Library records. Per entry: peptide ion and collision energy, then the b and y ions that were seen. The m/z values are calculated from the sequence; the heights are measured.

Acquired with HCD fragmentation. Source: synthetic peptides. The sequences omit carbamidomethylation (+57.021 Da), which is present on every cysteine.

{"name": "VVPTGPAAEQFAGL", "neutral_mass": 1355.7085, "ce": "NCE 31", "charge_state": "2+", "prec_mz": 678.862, "mz_values": [132.102, 189.123, 199.144, 260.160, 296.197, 397.245, 407.229, 454.266, 535.287, 622.356, 664.330, 693.393, 822.436, 903.457, 950.494, 960.479, 1061.526, 1097.563, 1158.579, 1168.600, 1225.621], "intensity_values": [542, 1000, 420, 303, 25, 25, 168, 58, 77, 90, 45, 157, 80, 57, 272, 86, 15, 115, 120, 73, 57], "ion": ["y(1)", "y(2)", "b(2)", "y(3)", "b(3)", "b(4)", "y(4)", "b(5)", "y(5)", "b(7)", "y(6)", "b(8)", "b(9)", "y(9)", "b(10)", "y(10)", "y(11)", "b(11)", "y(12)", "b(12)", "b(13)"]}

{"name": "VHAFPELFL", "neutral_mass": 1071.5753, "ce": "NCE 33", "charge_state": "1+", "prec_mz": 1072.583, "mz_values": [237.135, 279.170, 308.172, 455.240, 618.350, 681.336, 765.418, 794.420, 941.488], "intensity_values": [427, 46, 1000, 235, 130, 57, 38, 85, 57], "ion": ["b(2)", "y(2)", "b(3)", "b(4)", "y(5)", "b(6)", "y(6)", "b(7)", "b(8)"]}

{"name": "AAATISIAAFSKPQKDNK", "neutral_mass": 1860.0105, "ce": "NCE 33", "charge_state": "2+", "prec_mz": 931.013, "mz_values": [143.081, 147.113, 214.119, 261.156, 315.166, 504.278, 717.391, 729.389, 857.484, 944.516, 1091.584, 1162.621, 1233.659, 1346.743, 1433.775, 1647.906], "intensity_values": [40, 76, 90, 170, 294, 183, 89, 1000, 146, 156, 301, 483, 542, 222, 571, 95], "ion": ["b(2)", "y(1)", "b(3)", "y(2)", "b(4)", "y(4)", "y(13)(2+)", "y(6)", "y(7)", "y(8)", "y(9)", "y(10)", "y(11)", "y(12)", "y(13)", "y(15)"]}

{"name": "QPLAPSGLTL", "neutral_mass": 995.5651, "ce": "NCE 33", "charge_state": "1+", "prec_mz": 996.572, "mz_values": [226.119, 233.150, 339.203, 403.255, 410.240, 507.293, 587.340, 651.346, 658.377, 764.430, 771.461, 865.478, 868.514], "intensity_values": [68, 125, 204, 16, 161, 24, 1000, 30, 239, 59, 26, 109, 36], "ion": ["b(2)", "y(2)", "b(3)", "y(4)", "b(4)", "b(5)", "y(6)", "b(7)", "y(7)", "b(8)", "y(8)", "b(9)", "y(9)"]}

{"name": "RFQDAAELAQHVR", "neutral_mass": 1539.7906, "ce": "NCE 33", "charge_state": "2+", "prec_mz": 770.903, "mz_values": [175.119, 274.187, 304.177, 411.246, 432.235, 466.235, 501.754, 539.305, 547.262, 610.342, 618.299, 634.313, 683.847, 689.337, 692.852, 723.426, 818.379, 852.469, 923.506, 931.463, 994.543, 1002.500, 1109.570, 1130.559, 1237.628, 1267.618, 1366.686, 1384.697], "intensity_values": [584, 63, 58, 66, 72, 26, 32, 29, 1000, 50, 35, 229, 140, 54, 49, 223, 206, 46, 104, 62, 893, 112, 89, 374, 100, 97, 161, 188], "ion": ["y(1)", "y(2)", "b(2)", "y(3)", "b(3)", "b(8)(2+)", "b(9)(2+)", "y(4)", "b(4)", "y(5)", "b(5)", "b(11)(2+)", "b(12)(2+)", "b(6)", "y(12)(2+)", "y(6)", "b(7)", "y(7)", "y(8)", "b(8)", "y(9)", "b(9)", "y(10)", "b(10)", "y(11)", "b(11)", "b(12)", "y(12)"]}

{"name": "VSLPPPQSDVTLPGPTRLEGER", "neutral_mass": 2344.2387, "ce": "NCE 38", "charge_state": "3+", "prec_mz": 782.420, "mz_values": [175.119, 187.108, 361.183, 556.296, 603.310, 612.838, 663.362, 712.896, 770.410, 813.926, 877.955, 926.482, 957.511, 975.008, 1014.533, 1023.534, 1111.585, 1424.786], "intensity_values": [426, 153, 182, 233, 36, 81, 206, 544, 144, 581, 244, 1000, 37, 683, 77, 321, 102, 41], "ion": ["y(1)", "b(2)", "y(3)", "y(10)(2+)", "y(5)", "y(11)(2+)", "y(12)(2+)", "y(13)(2+)", "y(14)(2+)", "y(15)(2+)", "y(16)(2+)", "y(17)(2+)", "y(8)", "y(18)(2+)", "y(9)", "y(19)(2+)", "y(10)", "y(13)"]}

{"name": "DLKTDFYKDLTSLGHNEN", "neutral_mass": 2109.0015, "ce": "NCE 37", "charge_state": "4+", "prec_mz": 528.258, "mz_values": [133.061, 229.118, 357.213, 376.146, 458.261, 506.261, 513.205, 563.774, 570.227, 573.288, 620.316, 683.311, 720.356, 770.343, 883.420, 1011.515], "intensity_values": [1000, 576, 421, 184, 494, 398, 150, 903, 992, 797, 351, 361, 626, 563, 812, 151], "ion": ["y(1)", "b(2)", "b(3)", "y(3)", "b(4)", "b(8)(2+)", "y(4)", "b(9)(2+)", "y(5)", "b(5)", "b(10)(2+)", "y(6)", "b(6)", "y(7)", "b(7)", "b(8)"]}